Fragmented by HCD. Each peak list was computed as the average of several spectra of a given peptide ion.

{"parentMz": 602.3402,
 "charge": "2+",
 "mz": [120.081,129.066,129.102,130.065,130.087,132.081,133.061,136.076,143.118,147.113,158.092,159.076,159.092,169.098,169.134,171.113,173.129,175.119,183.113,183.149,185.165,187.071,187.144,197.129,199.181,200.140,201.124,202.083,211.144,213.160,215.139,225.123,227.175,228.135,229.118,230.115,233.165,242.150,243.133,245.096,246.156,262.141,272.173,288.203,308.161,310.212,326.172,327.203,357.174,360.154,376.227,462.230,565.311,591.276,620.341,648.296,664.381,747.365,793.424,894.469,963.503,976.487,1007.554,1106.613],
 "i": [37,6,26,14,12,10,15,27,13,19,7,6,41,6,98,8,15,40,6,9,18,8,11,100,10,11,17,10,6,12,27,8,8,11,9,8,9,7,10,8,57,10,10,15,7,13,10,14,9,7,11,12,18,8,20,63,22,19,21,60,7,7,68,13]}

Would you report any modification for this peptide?
None to report.

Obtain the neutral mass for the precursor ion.
1202.666 Da, i.e. (m/z − 1.00728) × 2.

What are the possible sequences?
PVITEVSGFVR
Assignment confidence: 0.99
Also possible: n/a

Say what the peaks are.
120.081 F immonium; 158.092 y1-NH3; 169.134 a2; 175.119 y1; 185.165 internal-VI-CO; 187.144 internal-IT-CO; 197.129 b2; 201.124 internal-EV-CO; 213.160 internal-VI; 215.139 internal-IT; 229.118 internal-EV; 310.212 b3; 565.311 y5; 664.381 y6; 793.424 y7; 894.469 y8; 1007.554 y9; 1106.613 y10

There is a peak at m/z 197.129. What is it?
It is b2 at m/z 197.129: the first 2 residues (PV), charge 1+.

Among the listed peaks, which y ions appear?
y1, y5, y6, y7, y8, y9 and y10.

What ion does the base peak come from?
m/z 197.129 is due to b2, that is, the first 2 residues (PV), charge 1+.